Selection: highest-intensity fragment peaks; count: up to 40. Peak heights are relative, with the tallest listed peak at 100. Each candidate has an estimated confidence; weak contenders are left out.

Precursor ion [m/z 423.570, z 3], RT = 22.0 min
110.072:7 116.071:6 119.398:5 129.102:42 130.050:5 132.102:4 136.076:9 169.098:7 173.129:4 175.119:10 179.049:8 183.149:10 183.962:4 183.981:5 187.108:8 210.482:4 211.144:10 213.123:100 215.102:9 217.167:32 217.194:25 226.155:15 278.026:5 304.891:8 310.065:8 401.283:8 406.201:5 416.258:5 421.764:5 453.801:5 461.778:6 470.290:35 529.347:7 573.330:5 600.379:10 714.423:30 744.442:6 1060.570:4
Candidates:
1. VDDPKNAQILR, probability 99%
Mods: none | Monoisotopic mass: 1267.6884 Da | Intensity explained: 27% | Backbone bonds with an ion: 8 of 10 | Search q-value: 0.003 | Organism: Hermetia illucens | Order not shown by the fragments: V1-D2
Assignments:
175.12 → y1
187.11 → a2
215.10 → b2
401.28 → y3
421.76 → y7^2
461.78 → y8-NH3^2
470.29 → y8^2
529.35 → y4
600.38 → y5
714.42 → y6

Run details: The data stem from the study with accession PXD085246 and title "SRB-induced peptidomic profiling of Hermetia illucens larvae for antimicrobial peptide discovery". Source organism: Hermetia illucens. Sample details: material: whole larvae; time: fifth-instar larvae, 24 h after challenge; treatment: untreated control; extract: 8 M urea lysate, ultrafiltration filtrate (peptides). The spectra come from peptides that were not subjected to protease digestion. Acquisition: HCD on Q Exactive HF-X.